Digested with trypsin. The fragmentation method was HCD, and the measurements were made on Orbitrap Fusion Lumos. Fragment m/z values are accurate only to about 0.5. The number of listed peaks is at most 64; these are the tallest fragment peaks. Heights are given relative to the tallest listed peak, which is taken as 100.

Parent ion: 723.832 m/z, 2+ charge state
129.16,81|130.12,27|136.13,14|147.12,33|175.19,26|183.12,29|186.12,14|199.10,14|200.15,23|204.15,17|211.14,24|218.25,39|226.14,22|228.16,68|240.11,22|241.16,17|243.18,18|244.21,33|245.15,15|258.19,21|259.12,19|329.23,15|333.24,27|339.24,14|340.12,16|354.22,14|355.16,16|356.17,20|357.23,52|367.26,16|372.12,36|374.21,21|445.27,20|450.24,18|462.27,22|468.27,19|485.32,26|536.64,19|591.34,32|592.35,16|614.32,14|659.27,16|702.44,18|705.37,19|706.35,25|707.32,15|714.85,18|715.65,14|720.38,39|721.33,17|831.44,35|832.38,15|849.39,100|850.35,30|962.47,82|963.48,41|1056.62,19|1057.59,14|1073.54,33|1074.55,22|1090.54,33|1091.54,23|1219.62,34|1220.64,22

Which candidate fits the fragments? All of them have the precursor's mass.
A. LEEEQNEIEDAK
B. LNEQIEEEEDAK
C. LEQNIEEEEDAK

B: LNEQIEEEEDAK.

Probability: 0.99
Peak labels: 129.16 y1-H2O | 147.12 y1 | 200.15 a2 or y2-H2O | 211.14 b2-NH3 | 218.25 y2 | 228.16 b2 | 329.23 a3 | 333.24 y3 | 339.24 b3-H2O | 340.12 b3-NH3 | 357.23 b3 | 445.27 y4-NH3 | 462.27 y4 | 468.27 b4-NH3 | 485.32 b4 | 591.34 y5 | 592.35 y5 isotope | 714.85 p-H2O^2 | 720.38 y6 | 721.33 y6 isotope | 849.39 y7 | 850.35 y7 isotope | 962.47 y8 | 963.48 y8 isotope | 1073.54 y9-NH3 | 1074.55 y9-NH3 isotope | 1090.54 y9 | 1091.54 y9 isotope | 1219.62 y10 | 1220.64 y10 isotope